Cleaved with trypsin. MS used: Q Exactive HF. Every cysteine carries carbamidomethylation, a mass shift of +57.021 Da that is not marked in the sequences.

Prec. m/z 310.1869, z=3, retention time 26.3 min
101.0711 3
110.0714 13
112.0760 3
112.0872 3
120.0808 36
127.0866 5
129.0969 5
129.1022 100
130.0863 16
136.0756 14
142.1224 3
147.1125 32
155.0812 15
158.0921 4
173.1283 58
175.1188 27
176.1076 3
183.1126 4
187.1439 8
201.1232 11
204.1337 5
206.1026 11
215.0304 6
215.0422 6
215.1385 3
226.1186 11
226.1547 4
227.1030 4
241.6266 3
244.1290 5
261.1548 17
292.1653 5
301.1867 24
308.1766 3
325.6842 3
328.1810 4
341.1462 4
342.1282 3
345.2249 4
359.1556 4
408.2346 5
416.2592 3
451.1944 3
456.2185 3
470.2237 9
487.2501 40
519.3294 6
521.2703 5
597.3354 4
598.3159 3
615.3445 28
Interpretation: ITVKPENK
How sure: 99%
PTMs: none | Theoretical neutral mass: 927.5389 Da | Precursor error: -0.1 ppm | Share of listed intensity explained: 47% | Bonds covered: 6 of 7 | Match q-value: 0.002 | Protein: Contactin-1 (CNTN1, A0A2B4R631) | Organism: Stylophora pistillata | Precursor neutral mass: 927.539 Da | Order taken from the database: P5-E6
Identified fragments: y1 at 147.11, y2 at 261.15, y4 at 487.25, y4(2+) at 244.13, y5 at 615.34, y5(2+) at 308.18, y7(2+) at 408.23, b2 at 215.14, y1-H2O at 129.10, y1-NH3 at 130.09, y4-NH3 at 470.22, y5-H2O at 597.34, y5-NH3 at 598.32, a2 at 187.14, int. PEN at 341.15